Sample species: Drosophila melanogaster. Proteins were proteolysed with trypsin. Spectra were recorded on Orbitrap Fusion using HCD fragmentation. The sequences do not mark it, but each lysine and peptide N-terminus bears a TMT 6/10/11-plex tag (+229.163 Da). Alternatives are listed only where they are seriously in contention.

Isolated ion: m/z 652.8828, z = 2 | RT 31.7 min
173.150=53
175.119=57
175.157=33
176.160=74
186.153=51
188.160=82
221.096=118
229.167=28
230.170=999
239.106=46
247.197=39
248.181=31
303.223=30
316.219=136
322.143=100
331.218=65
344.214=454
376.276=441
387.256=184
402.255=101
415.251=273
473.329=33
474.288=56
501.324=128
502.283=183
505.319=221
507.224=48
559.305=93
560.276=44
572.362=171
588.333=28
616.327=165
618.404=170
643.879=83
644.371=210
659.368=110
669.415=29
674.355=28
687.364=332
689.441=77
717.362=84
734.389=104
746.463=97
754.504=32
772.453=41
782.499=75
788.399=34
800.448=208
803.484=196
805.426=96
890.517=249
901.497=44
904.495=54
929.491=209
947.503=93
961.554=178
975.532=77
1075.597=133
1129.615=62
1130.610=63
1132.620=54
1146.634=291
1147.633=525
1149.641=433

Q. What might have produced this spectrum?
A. NASGGALEK - 99%

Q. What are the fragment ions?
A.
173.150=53 [unknown]
175.119=57 [unknown]
175.157=33 [unknown]
176.160=74 [unknown]
186.153=51 [unknown]
188.160=82 [unknown]
221.096=118 [unknown]
229.167=28 [unknown]
230.170=999 [tag ion]
239.106=46 [unknown]
247.197=39 [unknown]
248.181=31 [unknown]
303.223=30 [unknown]
316.219=136 [a1]
322.143=100 [unknown]
331.218=65 [unknown]
344.214=454 [b1]
376.276=441 [y1]
387.256=184 [a2]
402.255=101 [unknown]
415.251=273 [b2]
473.329=33 [unknown]
474.288=56 [a3]
501.324=128 [unknown]
502.283=183 [b3]
505.319=221 [y2]
507.224=48 [unknown]
559.305=93 [b4]
560.276=44 [unknown]
572.362=171 [unknown]
588.333=28 [a5]
616.327=165 [b5]
618.404=170 [y3]
643.879=83 [precursor-H2O^2]
644.371=210 [precursor-NH3^2]
659.368=110 [a6]
669.415=29 [unknown]
674.355=28 [unknown]
687.364=332 [b6]
689.441=77 [y4]
717.362=84 [unknown]
734.389=104 [unknown]
746.463=97 [y5]
754.504=32 [unknown]
772.453=41 [a7]
782.499=75 [unknown]
788.399=34 [unknown]
800.448=208 [b7]
803.484=196 [y6]
805.426=96 [unknown]
890.517=249 [y7]
901.497=44 [a8]
904.495=54 [unknown]
929.491=209 [b8]
947.503=93 [unknown]
961.554=178 [y8]
975.532=77 [unknown]
1075.597=133 [unknown]
1129.615=62 [unknown]
1130.610=63 [unknown]
1132.620=54 [unknown]
1146.634=291 [unknown]
1147.633=525 [unknown]
1149.641=433 [unknown]

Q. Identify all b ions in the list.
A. b1, b2, b3, b4, b5, b6, b7 and b8.